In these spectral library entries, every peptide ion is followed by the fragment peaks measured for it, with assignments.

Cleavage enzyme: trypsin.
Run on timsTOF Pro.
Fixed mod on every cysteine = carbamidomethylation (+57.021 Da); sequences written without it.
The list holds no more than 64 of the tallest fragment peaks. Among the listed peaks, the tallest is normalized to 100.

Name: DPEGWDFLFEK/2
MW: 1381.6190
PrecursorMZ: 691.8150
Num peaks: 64
226.116 8
240.134 13
255.059 7
258.142 9 y2-H2O
263.074 8
324.119 7 b3-H2O
342.134 39
367.196 7
377.165 9
399.150 33 b4
405.214 8 y3-H2O
423.223 30 y3
485.228 8
500.185 9
509.158 8
523.254 15 internal DFLF
532.289 12
536.305 10 y4
537.272 12 internal FLFE
540.320 9
557.235 33 a5
568.206 8
569.617 7
573.484 9
585.232 17 b5
598.357 11
607.217 11
607.300 13
608.248 8
619.297 8
620.310 8
629.870 8
634.303 40 y10^2
648.982 7
651.341 7
656.815 8
657.375 8
670.806 18
674.312 13
682.817 8 parent-H2O^2
683.375 32 y5
683.823 10
700.257 11 b6
740.376 8
749.360 8
753.382 9
769.337 9
779.386 22
790.411 11
791.254 7
798.402 57 y6
809.276 12
847.338 8
847.910 8
905.461 20
919.478 9
947.498 7
962.412 10
984.481 27 y7
1041.498 100 y8
1067.508 7
1074.603 12
1170.547 33 y9
1305.567 15
Posterior probability: 0.99